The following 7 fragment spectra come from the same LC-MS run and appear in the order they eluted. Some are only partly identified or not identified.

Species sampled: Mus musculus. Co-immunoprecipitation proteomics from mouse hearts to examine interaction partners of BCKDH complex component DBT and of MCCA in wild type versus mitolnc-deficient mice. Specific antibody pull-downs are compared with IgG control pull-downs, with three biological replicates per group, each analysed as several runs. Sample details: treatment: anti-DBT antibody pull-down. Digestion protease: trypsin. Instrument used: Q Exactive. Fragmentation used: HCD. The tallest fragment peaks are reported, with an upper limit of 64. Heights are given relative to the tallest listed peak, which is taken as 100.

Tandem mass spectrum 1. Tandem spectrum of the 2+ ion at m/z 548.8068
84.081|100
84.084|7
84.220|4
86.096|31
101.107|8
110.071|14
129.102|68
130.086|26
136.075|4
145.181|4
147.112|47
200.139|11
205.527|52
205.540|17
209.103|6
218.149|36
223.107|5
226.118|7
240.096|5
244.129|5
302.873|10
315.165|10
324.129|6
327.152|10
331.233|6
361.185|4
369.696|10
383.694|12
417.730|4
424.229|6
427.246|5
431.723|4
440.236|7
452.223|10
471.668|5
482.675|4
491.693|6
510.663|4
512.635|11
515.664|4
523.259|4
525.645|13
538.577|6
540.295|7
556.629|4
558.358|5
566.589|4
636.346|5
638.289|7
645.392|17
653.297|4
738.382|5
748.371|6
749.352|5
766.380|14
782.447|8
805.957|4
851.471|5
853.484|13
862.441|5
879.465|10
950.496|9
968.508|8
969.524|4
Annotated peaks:
84.08 → imm. K-NH3
129.10 → y1-H2O
147.11 → y1
218.15 → y2
86.10 → imm. L/I
130.09 → y1-NH3
645.39 → y6
110.07 → imm. H
766.38 → b7
853.48 → y8
383.69 → b7^2
200.14 → y2-H2O
315.17 → b3
452.22 → b4
327.15 → b6^2
879.47 → b8
950.50 → b9
101.11 → a1
968.51 → y9
782.45 → y7
540.30 → prec-NH3^2
226.12 → b2-H2O
440.24 → b8^2
331.23 → y3
748.37 → b7-H2O
209.10 → int(AH)
324.13 → int(DAH)
424.23 → a4
244.13 → b2
558.36 → y5
749.35 → b7-NH3
851.47 → a8
738.38 → a7
427.25 → y8^2
862.44 → b8-NH3
431.72 → b8-NH3^2
653.30 → b6
Peptide: KDAHSNLLAK (firm, 99%)
Precursor mass error: -4.2 ppm
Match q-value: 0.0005
Species: Mus musculus
Order not shown by the fragments: none

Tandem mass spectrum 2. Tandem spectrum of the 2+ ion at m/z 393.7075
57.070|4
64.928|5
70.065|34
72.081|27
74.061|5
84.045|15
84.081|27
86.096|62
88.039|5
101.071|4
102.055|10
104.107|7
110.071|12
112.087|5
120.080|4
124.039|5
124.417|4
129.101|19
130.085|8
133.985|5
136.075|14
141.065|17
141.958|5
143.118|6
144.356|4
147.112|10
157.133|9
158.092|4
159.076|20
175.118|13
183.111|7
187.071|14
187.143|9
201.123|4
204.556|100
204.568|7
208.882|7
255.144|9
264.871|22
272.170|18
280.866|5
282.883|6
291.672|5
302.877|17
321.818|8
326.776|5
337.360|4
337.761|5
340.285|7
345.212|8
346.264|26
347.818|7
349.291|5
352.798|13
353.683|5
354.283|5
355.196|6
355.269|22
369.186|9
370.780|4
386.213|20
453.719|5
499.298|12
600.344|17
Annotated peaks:
86.10 → imm. L/I
70.07 → imm. P
386.21 → y3
159.08 → a2
272.17 → y2
600.34 → y5
84.05 → imm. E-H2O
187.07 → b2
175.12 → y1
499.30 → y4
102.06 → imm. E
255.14 → y2-NH3
369.19 → y3-NH3
74.06 → imm. T
291.67 → y5-H2O^2
112.09 → imm. R-NH3
158.09 → y1-NH3
Peptide: GETLNPR (good, 85%); or something else (speculative, 15%)
Precursor mass error: -3.5 ppm
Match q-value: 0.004
Species: Mus musculus
Order not shown by the fragments: G1-E2

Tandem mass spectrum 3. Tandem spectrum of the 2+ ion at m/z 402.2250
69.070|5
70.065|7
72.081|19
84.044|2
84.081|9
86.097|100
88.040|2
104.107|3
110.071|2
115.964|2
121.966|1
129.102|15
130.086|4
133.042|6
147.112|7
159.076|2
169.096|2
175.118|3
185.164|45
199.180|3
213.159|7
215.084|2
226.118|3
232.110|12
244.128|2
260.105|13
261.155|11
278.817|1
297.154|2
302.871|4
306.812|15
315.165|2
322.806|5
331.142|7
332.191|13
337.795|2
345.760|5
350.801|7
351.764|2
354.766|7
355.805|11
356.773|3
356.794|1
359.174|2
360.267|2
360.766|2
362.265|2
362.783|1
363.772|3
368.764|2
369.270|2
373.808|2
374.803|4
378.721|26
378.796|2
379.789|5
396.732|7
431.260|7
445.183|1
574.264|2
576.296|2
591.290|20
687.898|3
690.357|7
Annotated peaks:
86.10 → imm. L/I
185.16 → a2
591.29 → y6
72.08 → imm. V
129.10 → y1-H2O
261.16 → y3
84.08 → imm. K-NH3
331.14 → int(C(+57.02)AV)
213.16 → b2
431.26 → y5
147.11 → y1
133.04 → imm. C(cam)
130.09 → y1-NH3
244.13 → y3-NH3
574.26 → y6-NH3
Peptide: VLC(+57.02)AVGGK (tentative, 45%); or something else (tentative, 55%)

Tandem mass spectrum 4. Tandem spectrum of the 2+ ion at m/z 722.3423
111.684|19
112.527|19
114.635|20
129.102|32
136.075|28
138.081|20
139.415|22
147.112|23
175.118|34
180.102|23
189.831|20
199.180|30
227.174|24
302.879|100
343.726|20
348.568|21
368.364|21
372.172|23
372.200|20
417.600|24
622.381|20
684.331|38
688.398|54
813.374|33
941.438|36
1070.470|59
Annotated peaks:
1070.47 → y9
684.33 → y6
941.44 → y8
175.12 → y1
813.37 → y7
199.18 → a2
136.08 → imm. Y
227.17 → b2
Peptide: LLM(+15.99)EQETSAYSR (good, 95%)
Precursor mass error: -0.8 ppm
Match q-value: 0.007
Order not shown by the fragments: T7-S11

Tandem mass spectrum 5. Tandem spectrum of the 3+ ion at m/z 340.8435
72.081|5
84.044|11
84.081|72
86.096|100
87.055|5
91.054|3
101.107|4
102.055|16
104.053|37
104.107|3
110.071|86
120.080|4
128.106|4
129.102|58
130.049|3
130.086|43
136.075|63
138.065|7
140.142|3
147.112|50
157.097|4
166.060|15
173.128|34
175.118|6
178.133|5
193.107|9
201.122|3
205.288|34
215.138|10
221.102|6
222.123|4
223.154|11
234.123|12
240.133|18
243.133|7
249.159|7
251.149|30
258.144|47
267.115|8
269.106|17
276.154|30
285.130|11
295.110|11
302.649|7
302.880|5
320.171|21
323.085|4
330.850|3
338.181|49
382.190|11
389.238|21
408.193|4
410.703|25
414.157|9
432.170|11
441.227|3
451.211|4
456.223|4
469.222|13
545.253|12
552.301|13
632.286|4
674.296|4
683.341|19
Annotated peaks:
86.10 → imm. L/I
110.07 → imm. H
84.08 → imm. K-NH3
136.08 → imm. Y
129.10 → y1-H2O
147.11 → y1
338.18 → b3
258.14 → y2-H2O
130.09 → y1-NH3
104.05 → imm. M
173.13 → a2
276.15 → y2
251.15 → int(LH)
410.70 → y6^2
389.24 → y3
320.17 → b3-H2O
683.34 → y5
269.11 → int(HM)
102.06 → imm. E
552.30 → y4
469.22 → b4
545.25 → int(LHMY)
223.15 → int(LH-CO)
295.11 → int(MY)
382.19 → int(LHM)
84.04 → imm. E-H2O
432.17 → int(HMY)
215.14 → int(LE-CO)
267.12 → int(MY-CO)
243.13 → int(LE)
451.21 → b4-H2O
408.19 → int(MYL)
632.29 → b5
101.11 → imm. K
441.23 → a4
201.12 → b2
Peptide: SLHMYLEK (firm, 99%)
Precursor mass error: -2.3 ppm
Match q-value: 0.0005
Species: Mus musculus
Order not shown by the fragments: S1-L2

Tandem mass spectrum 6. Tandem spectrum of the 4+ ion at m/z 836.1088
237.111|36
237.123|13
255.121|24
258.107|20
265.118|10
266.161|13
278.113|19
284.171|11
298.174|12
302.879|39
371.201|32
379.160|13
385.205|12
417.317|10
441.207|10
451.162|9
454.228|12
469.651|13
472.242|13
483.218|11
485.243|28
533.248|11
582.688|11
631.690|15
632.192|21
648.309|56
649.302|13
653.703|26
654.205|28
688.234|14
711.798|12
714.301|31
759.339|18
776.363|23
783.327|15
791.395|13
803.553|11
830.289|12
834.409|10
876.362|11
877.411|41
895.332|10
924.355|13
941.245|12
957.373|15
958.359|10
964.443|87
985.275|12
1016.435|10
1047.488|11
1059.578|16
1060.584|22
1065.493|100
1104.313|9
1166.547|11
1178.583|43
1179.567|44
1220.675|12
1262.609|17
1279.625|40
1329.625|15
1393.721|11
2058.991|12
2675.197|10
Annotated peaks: -
Peptide: no reliable match

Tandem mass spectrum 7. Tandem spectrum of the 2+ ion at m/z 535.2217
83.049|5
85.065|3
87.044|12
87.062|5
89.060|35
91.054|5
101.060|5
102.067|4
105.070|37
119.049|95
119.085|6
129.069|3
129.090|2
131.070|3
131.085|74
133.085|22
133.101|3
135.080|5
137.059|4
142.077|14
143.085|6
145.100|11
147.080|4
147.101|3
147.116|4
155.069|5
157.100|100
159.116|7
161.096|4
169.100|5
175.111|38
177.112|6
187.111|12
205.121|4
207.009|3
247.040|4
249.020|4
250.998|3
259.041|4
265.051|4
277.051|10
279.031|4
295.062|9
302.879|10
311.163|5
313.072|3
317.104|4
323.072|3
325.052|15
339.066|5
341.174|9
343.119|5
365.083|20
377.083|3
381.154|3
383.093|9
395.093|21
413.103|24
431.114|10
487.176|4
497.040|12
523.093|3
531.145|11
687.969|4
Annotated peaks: -
Peptide: unidentified